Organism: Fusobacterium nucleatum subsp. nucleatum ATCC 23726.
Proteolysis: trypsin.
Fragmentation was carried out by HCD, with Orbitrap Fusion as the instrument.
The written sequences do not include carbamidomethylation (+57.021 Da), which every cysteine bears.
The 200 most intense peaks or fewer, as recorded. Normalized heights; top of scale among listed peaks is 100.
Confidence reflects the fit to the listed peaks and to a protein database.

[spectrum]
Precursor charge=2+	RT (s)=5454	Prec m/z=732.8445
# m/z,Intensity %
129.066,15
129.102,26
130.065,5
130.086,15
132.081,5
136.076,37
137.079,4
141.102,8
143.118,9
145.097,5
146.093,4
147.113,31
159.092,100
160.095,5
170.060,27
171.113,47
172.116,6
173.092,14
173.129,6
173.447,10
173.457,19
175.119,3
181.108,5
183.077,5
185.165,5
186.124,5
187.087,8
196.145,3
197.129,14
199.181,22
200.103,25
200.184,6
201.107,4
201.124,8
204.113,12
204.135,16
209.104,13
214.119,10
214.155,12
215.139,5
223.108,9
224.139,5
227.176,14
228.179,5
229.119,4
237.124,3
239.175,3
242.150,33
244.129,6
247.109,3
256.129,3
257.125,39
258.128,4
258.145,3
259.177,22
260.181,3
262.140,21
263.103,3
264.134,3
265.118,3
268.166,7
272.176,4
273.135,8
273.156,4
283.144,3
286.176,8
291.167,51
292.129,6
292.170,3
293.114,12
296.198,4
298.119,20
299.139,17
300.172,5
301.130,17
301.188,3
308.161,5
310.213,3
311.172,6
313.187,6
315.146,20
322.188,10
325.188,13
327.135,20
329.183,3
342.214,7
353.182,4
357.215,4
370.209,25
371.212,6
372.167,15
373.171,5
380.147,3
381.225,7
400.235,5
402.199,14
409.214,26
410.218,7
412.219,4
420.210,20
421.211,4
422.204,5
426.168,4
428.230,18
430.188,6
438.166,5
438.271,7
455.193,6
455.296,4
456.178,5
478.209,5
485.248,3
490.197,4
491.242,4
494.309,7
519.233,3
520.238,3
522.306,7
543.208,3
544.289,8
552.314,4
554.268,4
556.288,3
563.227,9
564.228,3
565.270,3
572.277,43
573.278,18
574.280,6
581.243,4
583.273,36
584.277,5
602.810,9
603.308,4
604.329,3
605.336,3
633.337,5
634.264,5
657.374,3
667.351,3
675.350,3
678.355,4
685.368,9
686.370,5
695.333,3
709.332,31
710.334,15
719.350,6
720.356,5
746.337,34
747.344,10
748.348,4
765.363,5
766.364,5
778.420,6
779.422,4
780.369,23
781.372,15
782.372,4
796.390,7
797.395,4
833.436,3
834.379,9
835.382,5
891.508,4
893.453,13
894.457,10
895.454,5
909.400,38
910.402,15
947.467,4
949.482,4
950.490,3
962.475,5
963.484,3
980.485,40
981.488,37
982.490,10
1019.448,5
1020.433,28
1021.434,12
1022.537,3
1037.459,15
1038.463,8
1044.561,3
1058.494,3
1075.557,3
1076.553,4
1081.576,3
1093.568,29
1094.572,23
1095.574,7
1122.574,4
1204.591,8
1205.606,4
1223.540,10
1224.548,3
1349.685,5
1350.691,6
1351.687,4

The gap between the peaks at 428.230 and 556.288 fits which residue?
Peak-to-peak difference 128.058; matches glutamine (Q), residue mass 128.059.

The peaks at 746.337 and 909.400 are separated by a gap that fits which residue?
The observed gap, 163.063, agrees with the residue mass of tyrosine (Y), 163.063.

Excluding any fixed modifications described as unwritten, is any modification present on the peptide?
No, none.

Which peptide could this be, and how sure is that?
AGIWQYYYESGK [99%]

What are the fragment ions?
129.066 -> b2; 129.102 -> y1-H2O; 130.086 -> y1-NH3; 136.076 -> immonium Y; 137.079 -> immonium Y M+1; 147.113 -> y1; 159.092 -> immonium W; 160.095 -> immonium W M+1; 186.124 -> y2-H2O; 204.135 -> y2; 214.155 -> a3; 224.139 -> b3-H2O; 242.150 -> b3; 273.156 -> y3-H2O; 291.167 -> y3; 292.170 -> y3 M+1; 380.147 -> int. YES; 400.235 -> a4; 402.199 -> y4-H2O; 420.210 -> y4; 421.211 -> y4 M+1; 428.230 -> b4; 438.166 -> int. YYE-H2O; 455.193 -> int. QYY; 456.178 -> int. YYE; 478.209 -> int. WQY; 485.248 -> int. GIWQ; 490.197 -> int. YYY; 519.233 -> y8++; 543.208 -> int. YYES; 556.288 -> b5; 583.273 -> y5; 584.277 -> y5 M+1; 719.350 -> b6; 720.356 -> b6 M+1; 746.337 -> y6; 747.344 -> y6 M+1; 748.348 -> y6 M+2; 909.400 -> y7; 910.402 -> y7 M+1; 1019.448 -> y8-H2O; 1020.433 -> y8-NH3; 1021.434 -> y8-NH3 M+1; 1037.459 -> y8; 1038.463 -> y8 M+1; 1223.540 -> y9; 1224.548 -> y9 M+1
Apparently also in the isolation window: IGAQLSLAHYFDK [z=2] - 171.113 -> b2; 262.140 -> y2; 370.209 -> b4; 572.277 -> y4; 709.332 -> y5; 780.369 -> y6; 891.508 -> b9; 893.453 -> y7; 980.485 -> y8; 1093.568 -> y9; 1349.685 -> y12